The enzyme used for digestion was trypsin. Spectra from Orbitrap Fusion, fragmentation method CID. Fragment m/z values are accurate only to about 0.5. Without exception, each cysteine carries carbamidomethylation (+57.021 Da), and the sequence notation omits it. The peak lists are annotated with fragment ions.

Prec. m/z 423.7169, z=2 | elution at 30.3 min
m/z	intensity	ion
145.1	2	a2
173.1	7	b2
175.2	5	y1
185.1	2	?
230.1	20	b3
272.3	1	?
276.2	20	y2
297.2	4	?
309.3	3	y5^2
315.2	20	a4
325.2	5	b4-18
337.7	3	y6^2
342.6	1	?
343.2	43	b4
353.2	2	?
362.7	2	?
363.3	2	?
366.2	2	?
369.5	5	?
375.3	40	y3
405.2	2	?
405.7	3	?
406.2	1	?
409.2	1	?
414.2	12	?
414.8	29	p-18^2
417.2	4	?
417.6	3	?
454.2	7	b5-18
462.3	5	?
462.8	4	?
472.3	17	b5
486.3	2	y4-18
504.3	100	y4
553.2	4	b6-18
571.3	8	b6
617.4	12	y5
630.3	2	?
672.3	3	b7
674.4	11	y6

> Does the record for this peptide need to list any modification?
Modifications to report: none.

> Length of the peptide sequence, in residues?
8 residues.

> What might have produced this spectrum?
DGGLEVTR
Match confidence: confident

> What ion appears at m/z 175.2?
The peak at m/z 175.2 belongs to y1, i.e. the last residue (R), charge 1+.

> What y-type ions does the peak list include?
y1, y2, y3, y4, y5 and y6.

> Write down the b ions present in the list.
b2, b3, b4, b5, b6 and b7.

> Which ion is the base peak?
m/z 504.3 is identified as y4, representing the last 4 residues (EVTR), charge 1+.